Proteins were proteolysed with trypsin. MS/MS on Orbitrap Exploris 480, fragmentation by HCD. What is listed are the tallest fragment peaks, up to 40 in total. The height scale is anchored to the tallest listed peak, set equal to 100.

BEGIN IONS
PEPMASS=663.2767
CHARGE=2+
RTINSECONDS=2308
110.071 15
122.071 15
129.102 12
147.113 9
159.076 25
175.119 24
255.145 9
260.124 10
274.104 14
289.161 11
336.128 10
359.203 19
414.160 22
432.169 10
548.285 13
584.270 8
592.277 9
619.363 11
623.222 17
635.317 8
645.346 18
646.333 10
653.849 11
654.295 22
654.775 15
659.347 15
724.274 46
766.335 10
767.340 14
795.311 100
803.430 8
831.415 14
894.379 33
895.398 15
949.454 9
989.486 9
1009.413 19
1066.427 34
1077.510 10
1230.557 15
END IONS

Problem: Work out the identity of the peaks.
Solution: 175.119 is y1 +R, 359.203 is y3 +SP, 623.222 is y5 +C[+45.9877]D, 724.274 is y6 +T, 795.311 is y7 +A, 894.379 is y8 +V, 1009.413 is y9 +D, 1066.427 is y10 +G, 159.076 is b2 +TG, 260.124 is b3 +T, 432.169 is b5 +GD, 255.145 is y2-NH3, 414.160 is b5-H2O, 584.270 is b7-H2O, 274.104 is int. TGD

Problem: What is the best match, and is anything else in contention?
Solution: {"TGTGDVATC[+45.9877]DSPR": "99%"}